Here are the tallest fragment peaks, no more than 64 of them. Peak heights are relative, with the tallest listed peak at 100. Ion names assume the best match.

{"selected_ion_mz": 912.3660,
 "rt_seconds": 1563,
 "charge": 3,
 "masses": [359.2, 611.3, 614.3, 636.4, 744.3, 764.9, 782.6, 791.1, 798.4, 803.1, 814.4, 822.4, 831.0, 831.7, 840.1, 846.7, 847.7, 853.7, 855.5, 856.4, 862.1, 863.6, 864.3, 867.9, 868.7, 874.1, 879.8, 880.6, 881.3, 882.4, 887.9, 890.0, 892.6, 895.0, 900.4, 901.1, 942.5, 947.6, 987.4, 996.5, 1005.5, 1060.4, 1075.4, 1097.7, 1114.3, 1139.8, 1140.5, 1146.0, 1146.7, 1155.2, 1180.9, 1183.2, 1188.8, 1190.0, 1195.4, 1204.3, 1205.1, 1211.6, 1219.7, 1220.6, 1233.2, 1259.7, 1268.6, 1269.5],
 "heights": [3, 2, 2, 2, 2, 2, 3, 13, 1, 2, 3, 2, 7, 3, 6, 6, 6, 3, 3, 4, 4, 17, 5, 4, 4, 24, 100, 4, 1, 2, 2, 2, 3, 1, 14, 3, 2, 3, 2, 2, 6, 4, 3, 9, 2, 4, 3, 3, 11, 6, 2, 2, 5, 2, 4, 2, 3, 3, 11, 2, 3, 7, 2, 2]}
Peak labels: 359.2 = y3 +SPR | 791.1 = y15^2 | 1146.7 = y21^2 | 744.3 = b7 | 947.6 = y18-H3PO4^2 | 1097.7 = y21-H3PO4^2 | 1219.7 = y23-H3PO4^2 | 1114.3 = b11-H3PO4 | 1139.8 = b22-H3PO4^2 | 879.8 = prec-H3PO4^3
Candidates, best first:
1) AQEDGQDS(ph)EDGPRGGSSEELHDSPR, 65%
2) AQEDGQDSEDGPRGGS(ph)SEELHDSPR, 20%
3) AQEDGQDSEDGPRGGSS(ph)EELHDSPR, 15%
From protein: Hepatoma-derived growth factor-related protein 2 (Hdgfl2, Q3UMU9)
Location: 613-637
Organism: Mus musculus
Observed mass: 2734.076 Da

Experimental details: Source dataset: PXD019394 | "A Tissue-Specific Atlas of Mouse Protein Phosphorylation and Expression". Sample: Mus musculus. Sample details: run type: fraction series; material: testis; extract: phosphopeptides, SCX-IMAC enrichment; fraction: 12. Proteins were subjected to digestion with trypsin. MS2 spectra: CID, acquired on LTQ Orbitrap. Expect fragment mass errors of up to 0.5 m/z.